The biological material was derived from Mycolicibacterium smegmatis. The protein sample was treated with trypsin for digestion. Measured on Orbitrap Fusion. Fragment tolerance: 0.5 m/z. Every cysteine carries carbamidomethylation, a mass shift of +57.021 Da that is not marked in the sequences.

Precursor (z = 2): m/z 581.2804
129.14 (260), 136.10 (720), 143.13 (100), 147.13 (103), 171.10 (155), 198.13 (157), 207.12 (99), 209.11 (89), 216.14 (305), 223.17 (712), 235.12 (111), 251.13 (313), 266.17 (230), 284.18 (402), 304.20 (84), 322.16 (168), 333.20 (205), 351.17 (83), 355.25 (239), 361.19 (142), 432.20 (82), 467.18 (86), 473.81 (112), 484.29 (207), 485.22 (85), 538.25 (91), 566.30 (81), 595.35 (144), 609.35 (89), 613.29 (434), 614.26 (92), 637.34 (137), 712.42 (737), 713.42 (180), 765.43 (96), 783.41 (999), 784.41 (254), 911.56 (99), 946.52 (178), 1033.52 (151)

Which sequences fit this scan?
GASYAVEEAHK, 0.99

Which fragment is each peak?
| m/z | ion |
|---|---|
| 129.14 | b2 |
| 136.10 | immonium Y |
| 147.13 | y1 |
| 198.13 | b3-H2O |
| 216.14 | b3 |
| 266.17 | y2-H2O |
| 284.18 | y2 |
| 351.17 | a4 |
| 355.25 | y3 |
| 361.19 | b4-H2O |
| 432.20 | b5-H2O |
| 467.18 | y4-NH3 |
| 473.81 | y8++ |
| 484.29 | y4 |
| 485.22 | y4 isotope |
| 595.35 | y5-H2O |
| 613.29 | y5 |
| 614.26 | y5 isotope |
| 712.42 | y6 |
| 713.42 | y6 isotope |
| 765.43 | y7-H2O |
| 783.41 | y7 |
| 784.41 | y7 isotope |
| 946.52 | y8 |
| 1033.52 | y9 |

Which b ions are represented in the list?
b2 and b3.

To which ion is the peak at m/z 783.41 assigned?
For m/z 783.41, the assignment is y7: the last 7 residues (AVEEAHK), charge 1+.

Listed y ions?
y1, y2, y3, y4, y5, y6, y7, y8 and y9.

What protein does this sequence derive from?
5,10-methylenetetrahydrofolate reductase (MSMEG_6596, A0R6M0), residues 23 to 33 (shared; other genes: 1).